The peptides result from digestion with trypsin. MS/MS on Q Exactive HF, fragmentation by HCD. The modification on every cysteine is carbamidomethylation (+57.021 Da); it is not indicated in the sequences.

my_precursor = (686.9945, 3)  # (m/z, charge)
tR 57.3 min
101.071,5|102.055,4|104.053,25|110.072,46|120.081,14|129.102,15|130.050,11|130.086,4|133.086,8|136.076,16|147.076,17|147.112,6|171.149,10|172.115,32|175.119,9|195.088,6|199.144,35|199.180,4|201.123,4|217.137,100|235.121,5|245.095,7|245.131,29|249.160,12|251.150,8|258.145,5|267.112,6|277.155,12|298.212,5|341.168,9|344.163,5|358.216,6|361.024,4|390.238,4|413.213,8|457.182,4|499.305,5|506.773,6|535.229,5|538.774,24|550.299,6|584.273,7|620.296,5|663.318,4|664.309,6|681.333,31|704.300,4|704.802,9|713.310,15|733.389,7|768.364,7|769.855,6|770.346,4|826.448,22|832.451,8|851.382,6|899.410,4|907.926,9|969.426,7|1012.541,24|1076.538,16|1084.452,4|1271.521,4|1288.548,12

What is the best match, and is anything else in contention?
MIIYLHGFDSNSPGNHEK - 0.99

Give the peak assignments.
102.055 Imm-E
104.053 Imm-M
110.072 Imm-H
120.081 Imm-F
129.102 y1-H2O
130.086 y1-NH3
136.076 Imm-Y
147.112 y1
195.088 int HG
217.137 a2
245.131 b2
249.160 int IY-CO
251.150 int LH
258.145 y2-H2O
277.155 int IY
341.168 y6++
358.216 b3
390.238 int IIY
413.213 y3
457.182 int HGFD
584.273 y5
663.318 y6-H2O
664.309 y6-NH3
681.333 y6
704.300 y13-H2O++
704.802 y13-NH3++
713.310 y13++
768.364 y7
769.855 y14++
851.382 y15++
899.410 y16-NH3++
907.926 y16++
969.426 y9
1084.452 y10
1271.521 y12-NH3
1288.548 y12

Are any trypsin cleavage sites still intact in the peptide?
Count: 0.

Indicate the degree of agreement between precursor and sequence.
The calculated m/z comes out at 686.9949, for an error of -0.6 ppm.

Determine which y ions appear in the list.
y1, y3, y5, y6, y7, y9, y10, y12, y13, y14, y15 and y16.

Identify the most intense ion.
It is a2 at m/z 217.137: the first 2 residues (MI), charge 1+, minus CO.